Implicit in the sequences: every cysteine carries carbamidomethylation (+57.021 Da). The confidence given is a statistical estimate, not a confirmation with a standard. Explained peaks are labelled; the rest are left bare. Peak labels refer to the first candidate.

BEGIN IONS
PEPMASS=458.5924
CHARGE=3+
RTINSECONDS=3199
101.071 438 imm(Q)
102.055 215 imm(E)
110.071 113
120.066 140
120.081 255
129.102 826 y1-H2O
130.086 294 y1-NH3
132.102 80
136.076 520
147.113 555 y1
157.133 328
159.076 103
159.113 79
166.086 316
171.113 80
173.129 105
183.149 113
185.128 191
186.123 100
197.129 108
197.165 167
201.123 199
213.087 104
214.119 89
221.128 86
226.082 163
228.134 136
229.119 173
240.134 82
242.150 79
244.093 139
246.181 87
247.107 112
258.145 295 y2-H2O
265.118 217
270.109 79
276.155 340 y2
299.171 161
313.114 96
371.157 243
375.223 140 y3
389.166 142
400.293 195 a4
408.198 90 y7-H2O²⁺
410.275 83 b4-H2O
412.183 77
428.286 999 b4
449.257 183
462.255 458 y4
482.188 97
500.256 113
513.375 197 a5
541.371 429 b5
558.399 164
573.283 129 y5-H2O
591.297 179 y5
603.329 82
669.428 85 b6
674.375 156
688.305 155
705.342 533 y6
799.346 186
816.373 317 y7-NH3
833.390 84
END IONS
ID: KVSLLQNESVEK (prob. 99%)
PTMs: none | Molecular formula: C59H104N16O21 | Theoretical neutral mass: 1372.7562 Da | Precursor error: -0.6 ppm | Intensity explained: 51%

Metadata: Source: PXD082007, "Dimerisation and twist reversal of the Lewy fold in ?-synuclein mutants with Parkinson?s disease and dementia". Sample species: Homo sapiens. Experimental condition: material: brain; extract: sarkosyl-insoluble fraction; method: label-free LC-MS/MS, Q Exactive Plus. Digestion of the proteins employed trypsin. Fragmented using HCD.